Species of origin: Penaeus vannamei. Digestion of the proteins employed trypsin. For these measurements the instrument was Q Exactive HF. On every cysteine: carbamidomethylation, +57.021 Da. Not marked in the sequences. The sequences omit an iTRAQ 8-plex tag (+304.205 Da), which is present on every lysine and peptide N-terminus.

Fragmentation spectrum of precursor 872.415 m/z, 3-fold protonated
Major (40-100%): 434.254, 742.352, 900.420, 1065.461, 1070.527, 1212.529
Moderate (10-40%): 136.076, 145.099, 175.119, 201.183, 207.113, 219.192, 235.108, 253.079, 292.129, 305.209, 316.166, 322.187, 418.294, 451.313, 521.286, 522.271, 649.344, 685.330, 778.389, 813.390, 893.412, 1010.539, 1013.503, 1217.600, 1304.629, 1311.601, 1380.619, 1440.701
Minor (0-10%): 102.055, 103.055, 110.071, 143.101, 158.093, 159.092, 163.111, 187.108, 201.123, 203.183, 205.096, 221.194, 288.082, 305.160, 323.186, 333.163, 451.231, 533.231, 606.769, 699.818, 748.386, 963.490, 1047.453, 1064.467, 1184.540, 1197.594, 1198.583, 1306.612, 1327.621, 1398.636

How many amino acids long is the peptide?
The peptide is 21 residues long.

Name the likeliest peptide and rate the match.
ESQEDGDFVSFGLSAGYAEFR (near certain)

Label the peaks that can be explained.
mz,ion
1065.461,b7
900.420,y8
742.352,y6
1070.527,y10
1212.529,b8
434.254,b1
813.390,y7
322.187,y2
175.119,y1
1304.629,y12
292.129,internal-SFG
893.412,b5
1311.601,b9
1380.619,b10-H2O
1013.503,y9
136.076,imm. Y
778.389,b4
235.108,internal-SF
207.113,internal-SF-CO
1217.600,y11
685.330,y5
649.344,b3
522.271,y4
521.286,b2
1047.453,b7-H2O
451.231,y3
102.055,imm. E
305.160,y2-NH3
1398.636,b10
1184.540,a8
288.082,internal-DGD
205.096,internal-FG
158.093,y1-NH3
201.123,internal-LS
187.108,internal-VS

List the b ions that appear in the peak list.
b1, b2, b3, b4, b5, b7, b8, b9 and b10.

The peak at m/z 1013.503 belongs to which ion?
Assignment for m/z 1013.503: y9, i.e. the last 9 residues (LSAGYAEFR), charge 1+.